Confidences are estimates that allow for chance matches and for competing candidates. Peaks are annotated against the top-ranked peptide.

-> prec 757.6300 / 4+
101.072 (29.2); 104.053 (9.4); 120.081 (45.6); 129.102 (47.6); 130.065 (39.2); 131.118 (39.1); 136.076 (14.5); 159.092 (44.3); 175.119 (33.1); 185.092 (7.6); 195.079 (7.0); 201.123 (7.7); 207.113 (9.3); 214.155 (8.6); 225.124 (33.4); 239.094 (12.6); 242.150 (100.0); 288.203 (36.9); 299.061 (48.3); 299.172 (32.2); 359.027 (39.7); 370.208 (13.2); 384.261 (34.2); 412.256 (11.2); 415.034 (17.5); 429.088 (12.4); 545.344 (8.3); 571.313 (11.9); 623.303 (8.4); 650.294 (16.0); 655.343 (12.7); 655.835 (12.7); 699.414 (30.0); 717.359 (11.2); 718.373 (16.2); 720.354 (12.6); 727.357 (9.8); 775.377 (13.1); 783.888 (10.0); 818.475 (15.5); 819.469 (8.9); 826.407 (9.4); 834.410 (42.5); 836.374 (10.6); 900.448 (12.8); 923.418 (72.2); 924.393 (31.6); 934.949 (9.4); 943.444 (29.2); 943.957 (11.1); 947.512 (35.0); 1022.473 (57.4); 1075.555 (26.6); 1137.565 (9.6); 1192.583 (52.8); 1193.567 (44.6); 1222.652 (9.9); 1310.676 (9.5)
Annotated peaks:
- Imm-Q, 101.072
- Imm-M, 104.053
- Imm-F, 120.081
- Imm-W, 159.092
- y1, 175.119
- a2, 214.155
- b2-NH3, 225.124
- b2, 242.150
- y2, 288.203
- b3, 370.208
- y4, 545.344
- b9²⁺, 571.313
- y11²⁺, 655.343
- y13-NH3²⁺, 775.377
- y13²⁺, 783.888
- y7, 818.475
- y14²⁺, 834.410
- y16-NH3²⁺, 934.949
- y16²⁺, 943.444
- y8, 947.512
- y9, 1075.555
- y10, 1222.652
Leading candidate: IQQLKSEWQSMTQESFQESSVKELR via the M+1 peak (0.90)
PTMs: none
Calculated monoisotopic mass: 3025.4815 Da
Bonds covered: 13 of 24
Protein's organism: Homo sapiens
Observed mass: 3026.491 Da (M+1 peak)
Residues whose order the peaks leave open: I1-Q2, L4-Q9, S10-M11, Q13-E14, S19-V21, K22-E23

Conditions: The specimen is from Homo sapiens. The sample: material: peripheral blood mononuclear cells; treatment: inflammatory stimulation plus dexamethasone; extract: nuclear proteins; method: Q Exactive LC-MS/MS. The peptides come from proteins digested with trypsin. These are HCD spectra.